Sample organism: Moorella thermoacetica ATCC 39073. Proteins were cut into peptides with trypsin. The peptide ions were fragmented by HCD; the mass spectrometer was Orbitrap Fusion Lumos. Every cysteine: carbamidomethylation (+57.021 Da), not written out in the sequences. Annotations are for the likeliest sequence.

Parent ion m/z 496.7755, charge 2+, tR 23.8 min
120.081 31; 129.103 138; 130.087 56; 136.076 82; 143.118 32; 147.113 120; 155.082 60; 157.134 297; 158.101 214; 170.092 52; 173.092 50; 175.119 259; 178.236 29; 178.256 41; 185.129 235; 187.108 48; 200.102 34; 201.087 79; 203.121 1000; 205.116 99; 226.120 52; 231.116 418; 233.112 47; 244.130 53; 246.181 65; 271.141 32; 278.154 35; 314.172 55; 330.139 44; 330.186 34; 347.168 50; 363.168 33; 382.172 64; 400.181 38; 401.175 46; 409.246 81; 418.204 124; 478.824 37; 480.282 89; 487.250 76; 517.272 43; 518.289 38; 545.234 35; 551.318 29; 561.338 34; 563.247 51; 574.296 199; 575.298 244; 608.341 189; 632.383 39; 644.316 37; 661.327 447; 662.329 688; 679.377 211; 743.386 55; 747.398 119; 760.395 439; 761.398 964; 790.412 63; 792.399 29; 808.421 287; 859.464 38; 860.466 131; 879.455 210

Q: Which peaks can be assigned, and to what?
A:
mz,ion
129.103,y1-H2O
130.087,y1-NH3
136.076,immonium Y
147.113,y1
157.134,a2
185.129,b2
200.102,int AGA
246.181,y2
271.141,int AGAA
314.172,b3
363.168,int GAAY
409.246,y3
480.282,y4
551.318,y5
608.341,y6
679.377,y7
790.412,y8-H2O
808.421,y8
879.455,y9

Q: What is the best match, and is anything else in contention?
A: LAEAGAAYVK
ID confidence: almost certain
Likely interfering peptide: MVVSGVAGDR, charge 2, m/z 495.76; its peaks: y1 175.119, b2 231.116, b3 330.186, y3 347.168, y4 418.204, y5 517.272, y6 574.296, y7 661.327, y8 760.395, y9 859.464